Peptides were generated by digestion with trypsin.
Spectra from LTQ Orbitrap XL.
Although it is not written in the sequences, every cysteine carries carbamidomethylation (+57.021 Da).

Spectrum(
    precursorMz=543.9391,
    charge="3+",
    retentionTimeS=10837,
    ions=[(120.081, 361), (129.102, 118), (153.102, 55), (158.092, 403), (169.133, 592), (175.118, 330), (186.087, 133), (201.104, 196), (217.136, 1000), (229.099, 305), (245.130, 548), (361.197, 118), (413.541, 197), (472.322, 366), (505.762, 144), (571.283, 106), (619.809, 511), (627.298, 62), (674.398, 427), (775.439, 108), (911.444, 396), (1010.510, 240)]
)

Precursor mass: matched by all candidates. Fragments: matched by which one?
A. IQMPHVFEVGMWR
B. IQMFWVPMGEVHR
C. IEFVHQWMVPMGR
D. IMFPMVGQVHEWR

D; IMFPMVGQVHEWR.

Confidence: firm, 99%
Ion assignments: 175.118 y1, 361.197 y2, 627.298 y4, 911.444 y7, 1010.510 y8, 505.762 y8^2, 571.283 y9^2, 619.809 y10^2, 413.541 y10^3, 245.130 b2, 158.092 y1-NH3, 217.136 a2, 186.087 internal GQ, 201.104 internal PM-CO, 229.099 internal PM, 120.081 Imm-F